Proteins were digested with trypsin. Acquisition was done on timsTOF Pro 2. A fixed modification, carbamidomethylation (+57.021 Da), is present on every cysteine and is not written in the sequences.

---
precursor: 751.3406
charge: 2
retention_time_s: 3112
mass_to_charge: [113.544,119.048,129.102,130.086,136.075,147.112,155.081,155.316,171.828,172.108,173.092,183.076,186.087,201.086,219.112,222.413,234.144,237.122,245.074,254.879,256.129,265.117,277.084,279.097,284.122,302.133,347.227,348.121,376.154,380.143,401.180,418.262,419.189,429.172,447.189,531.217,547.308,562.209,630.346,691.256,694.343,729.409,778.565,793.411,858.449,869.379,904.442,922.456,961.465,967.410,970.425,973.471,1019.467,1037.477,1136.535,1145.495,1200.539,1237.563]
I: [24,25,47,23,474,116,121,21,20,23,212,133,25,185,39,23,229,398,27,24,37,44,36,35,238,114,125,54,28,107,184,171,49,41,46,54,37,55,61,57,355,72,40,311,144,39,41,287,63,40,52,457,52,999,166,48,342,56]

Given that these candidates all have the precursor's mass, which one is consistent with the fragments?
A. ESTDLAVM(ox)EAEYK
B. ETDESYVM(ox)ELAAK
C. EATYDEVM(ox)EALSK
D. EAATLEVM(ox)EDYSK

Candidate C: EATYDEVM(ox)EALSK.

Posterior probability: 99%
Marked peaks: y1-H2O (129.10); y1-NH3 (130.09); imm Y (136.08); y1 (147.11); a2 (173.09); b2-H2O (183.08); b2 (201.09); y2 (234.14); int TY-CO (237.12); int DE (245.07); int TY (265.12); int M(ox)E (277.08); int YD (279.10); b3-H2O (284.12); b3 (302.13); y3 (347.23); int M(ox)EA (348.12); int EVM(ox) (376.15); int TYD (380.14); y4 (418.26); b4-H2O (447.19); y5 (547.31); b5-H2O (562.21); y6-CH4SO (630.35); b6-H2O (691.26); y6 (694.34); y7-CH4SO (729.41); y7 (793.41); y8-CH4SO (858.45); y8-H2O (904.44); y8 (922.46); y9-H2O (1019.47); y9 (1037.48); y10-CH4SO (1136.54); y10 (1200.54)